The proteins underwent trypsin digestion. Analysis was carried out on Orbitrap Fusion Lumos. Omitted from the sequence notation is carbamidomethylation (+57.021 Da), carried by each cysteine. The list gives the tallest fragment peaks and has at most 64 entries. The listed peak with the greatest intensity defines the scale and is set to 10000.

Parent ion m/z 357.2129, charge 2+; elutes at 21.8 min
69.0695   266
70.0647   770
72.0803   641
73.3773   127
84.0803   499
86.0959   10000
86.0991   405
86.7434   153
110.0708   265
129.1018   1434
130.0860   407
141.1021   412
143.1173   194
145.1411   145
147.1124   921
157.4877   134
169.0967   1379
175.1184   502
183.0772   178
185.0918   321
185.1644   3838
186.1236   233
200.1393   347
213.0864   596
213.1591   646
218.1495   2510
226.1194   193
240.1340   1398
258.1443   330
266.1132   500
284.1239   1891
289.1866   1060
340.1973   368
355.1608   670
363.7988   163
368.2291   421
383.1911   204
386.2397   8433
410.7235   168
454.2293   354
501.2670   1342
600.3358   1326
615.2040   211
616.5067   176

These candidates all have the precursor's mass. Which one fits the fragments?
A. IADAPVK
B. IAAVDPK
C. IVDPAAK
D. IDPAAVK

Chosen: C (IVDPAAK). Count the b and y ions that match: 2 for A, 2 for B, 7 for C and 2 for D.

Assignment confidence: 0.99
Ion assignments: [(70.0647, "immonium P"), (72.0803, "immonium V"), (84.0803, "immonium K-NH3"), (86.0959, "immonium L/I"), (129.1018, "y1-H2O"), (130.0860, "y1-NH3"), (141.1021, "internal-PA-CO"), (147.1124, "y1"), (169.0967, "internal-PA"), (185.0918, "internal-DP-CO"), (185.1644, "a2"), (200.1393, "y2-H2O"), (213.0864, "internal-DP"), (213.1591, "b2"), (218.1495, "y2"), (240.1340, "internal-PAA"), (284.1239, "internal-DPA"), (289.1866, "y3"), (355.1608, "internal-DPAA"), (368.2291, "y4-H2O"), (383.1911, "internal-VDPA"), (386.2397, "y4"), (501.2670, "y5"), (600.3358, "y6")]